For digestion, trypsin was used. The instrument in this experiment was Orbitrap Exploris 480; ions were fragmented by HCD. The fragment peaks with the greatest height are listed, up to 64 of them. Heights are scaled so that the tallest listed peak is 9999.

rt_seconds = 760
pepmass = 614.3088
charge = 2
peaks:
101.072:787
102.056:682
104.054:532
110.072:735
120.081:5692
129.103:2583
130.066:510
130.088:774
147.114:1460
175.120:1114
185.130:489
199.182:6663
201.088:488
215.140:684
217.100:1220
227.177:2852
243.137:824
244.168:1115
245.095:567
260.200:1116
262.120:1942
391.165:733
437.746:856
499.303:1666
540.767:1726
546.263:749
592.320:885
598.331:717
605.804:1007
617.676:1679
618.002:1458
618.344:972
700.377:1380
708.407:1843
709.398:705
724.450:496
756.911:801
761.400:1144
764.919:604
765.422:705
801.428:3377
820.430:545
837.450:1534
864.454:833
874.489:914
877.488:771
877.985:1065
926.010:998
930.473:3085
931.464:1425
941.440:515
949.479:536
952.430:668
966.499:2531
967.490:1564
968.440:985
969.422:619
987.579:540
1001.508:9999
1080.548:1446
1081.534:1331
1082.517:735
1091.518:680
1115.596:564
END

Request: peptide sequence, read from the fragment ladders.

The precursor is at m/z 614.3088, its charge is 2+, and its neutral mass is 1226.603 Da.

In the y series, reading runs from the C-terminus and begins at water plus a proton (19.018):
y1 147.114: +128.096 = K
y2 260.200: +113.086 = L/I
y 708.407: +448.207 = an unread stretch
y 837.450: +129.043 = E
y 966.499: +129.049 = E
y 1080.548: +114.049 = N
Mass difference, last y ion to MH+: 147.06 = F

The b series is read from the N-terminus and starts from a proton (1.007):
b2 262.120: +261.113 = a mass that would fit F + N
b3 391.165: +129.045 = E

What the steps support is FNEE<gap 448.207>LK; they leave the rest open. Leu and Ile weigh the same, so both are written L.

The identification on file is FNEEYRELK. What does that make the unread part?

The gap of 448.207 is YRE, calculated 448.207.
The whole peptide comes to 1226.593 Da, against 1226.603 measured.

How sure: 99%
Annotation:
- 102.056: immonium E
- 120.081: immonium F
- 129.103: y1-H2O
- 130.088: y1-NH3
- 147.114: y1
- 245.095: b2-NH3
- 260.200: y2
- 262.120: b2
- 391.165: b3
- 540.767: y8^2
- 605.804: p-NH3^2
- 708.407: y5
- 820.430: y6-NH3
- 837.450: y6
- 949.479: y7-NH3
- 966.499: y7
- 1080.548: y8
Another precursor seems to contribute: IIAETSNPNLR (2+), giving y1 175.120, b2 227.177, y4 499.303, y6 700.377, y7 801.428, y8 930.473, y9 1001.508